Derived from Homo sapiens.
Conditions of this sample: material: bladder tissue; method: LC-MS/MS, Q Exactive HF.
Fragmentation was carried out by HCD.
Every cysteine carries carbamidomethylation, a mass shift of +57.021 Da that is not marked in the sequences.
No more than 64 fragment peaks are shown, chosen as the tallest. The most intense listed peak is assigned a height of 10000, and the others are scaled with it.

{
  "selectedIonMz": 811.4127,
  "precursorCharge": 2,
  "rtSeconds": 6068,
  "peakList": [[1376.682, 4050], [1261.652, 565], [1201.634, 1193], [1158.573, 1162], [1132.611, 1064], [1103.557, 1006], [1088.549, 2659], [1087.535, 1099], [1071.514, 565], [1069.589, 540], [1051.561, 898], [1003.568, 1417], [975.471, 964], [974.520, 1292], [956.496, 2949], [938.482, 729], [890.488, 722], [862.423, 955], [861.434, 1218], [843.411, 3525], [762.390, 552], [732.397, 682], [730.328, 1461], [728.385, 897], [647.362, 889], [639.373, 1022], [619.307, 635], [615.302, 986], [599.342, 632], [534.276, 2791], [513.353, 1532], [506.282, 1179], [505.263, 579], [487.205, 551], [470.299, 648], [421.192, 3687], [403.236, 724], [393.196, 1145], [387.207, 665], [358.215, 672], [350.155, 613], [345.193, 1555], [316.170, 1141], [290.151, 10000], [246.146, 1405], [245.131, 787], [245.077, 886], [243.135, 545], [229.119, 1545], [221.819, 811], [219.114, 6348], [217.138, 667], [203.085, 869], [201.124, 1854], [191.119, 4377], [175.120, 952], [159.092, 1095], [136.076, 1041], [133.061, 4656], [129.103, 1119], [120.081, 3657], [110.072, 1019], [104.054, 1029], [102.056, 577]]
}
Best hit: AFAMIIDKLEEDIN
Match probability: 0.99
Modifications: none | Elemental formula: C72H116N16O24S | Precursor mass error: +2.4 ppm | Intensity explained: 68% | From protein: Poly(rC)-binding protein 1 (PCBP1, Q15365) | Protein positions: 71-84 | Order not shown by the fragments: A1-F2
Ion assignments:
E immonium	102.056
M immonium	104.054
F immonium	120.081
y_1	133.061
a_2	191.119
internal AM	203.085
internal MI-CO	217.138
b_2	219.114
y_2-NH3	229.119
internal LE	243.135
internal ED	245.077
internal MI	245.131
y_2	246.146
b_3	290.151
internal AMI	316.170
internal FAM	350.155
internal MII	358.215
a_4	393.196
b_4	421.192
internal IIDK	470.299
internal LEED	487.205
a_5	506.282
b_5	534.276
b_6	647.362
b_7	762.390
y_7-NH3	843.411
b_8	890.488
y_8	975.471
b_9	1003.568
y_9	1088.549
b_10	1132.611
y_10	1201.634
b_11	1261.652
b_12	1376.682